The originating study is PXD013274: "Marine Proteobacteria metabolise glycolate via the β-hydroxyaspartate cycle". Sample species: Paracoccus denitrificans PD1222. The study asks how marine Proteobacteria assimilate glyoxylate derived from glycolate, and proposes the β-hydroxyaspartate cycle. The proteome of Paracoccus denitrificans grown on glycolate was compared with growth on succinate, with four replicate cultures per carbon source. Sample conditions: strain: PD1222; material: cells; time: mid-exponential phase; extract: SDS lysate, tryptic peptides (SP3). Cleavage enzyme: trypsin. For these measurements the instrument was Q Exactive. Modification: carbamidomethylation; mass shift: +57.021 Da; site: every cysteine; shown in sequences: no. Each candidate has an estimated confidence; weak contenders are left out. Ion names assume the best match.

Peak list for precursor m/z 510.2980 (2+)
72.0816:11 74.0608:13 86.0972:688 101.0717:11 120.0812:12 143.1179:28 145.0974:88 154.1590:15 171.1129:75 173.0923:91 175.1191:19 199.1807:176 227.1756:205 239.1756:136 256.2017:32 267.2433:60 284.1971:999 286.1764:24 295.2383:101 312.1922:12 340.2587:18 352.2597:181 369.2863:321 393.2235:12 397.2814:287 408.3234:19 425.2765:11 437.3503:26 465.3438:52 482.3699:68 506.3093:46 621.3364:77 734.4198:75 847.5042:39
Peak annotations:
  175.1191 y1 +R
  393.2235 y3 +FA
  506.3093 y4 +I
  621.3364 y5 +D
  734.4198 y6 +I
  847.5042 y7 +I
  173.0923 b2 +TA
  286.1764 b3 +I
  74.0608 a1
  145.0974 a2
  86.0972 imm. L/I
  120.0812 imm. F
Peptide call: TAIIDIFAR [firm]
Modified residues: none
Formula: C47H78N12O13
Calculated mass: 1018.5811 Da
Explained intensity: 29%
Bonds covered: 6 of 8
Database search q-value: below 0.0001
From protein: Enolase (eno, A1B9D2)
Protein positions: 2-10
Protein's organism: Paracoccus denitrificans
Residues the ladder does not order: T1-A2, F7-A8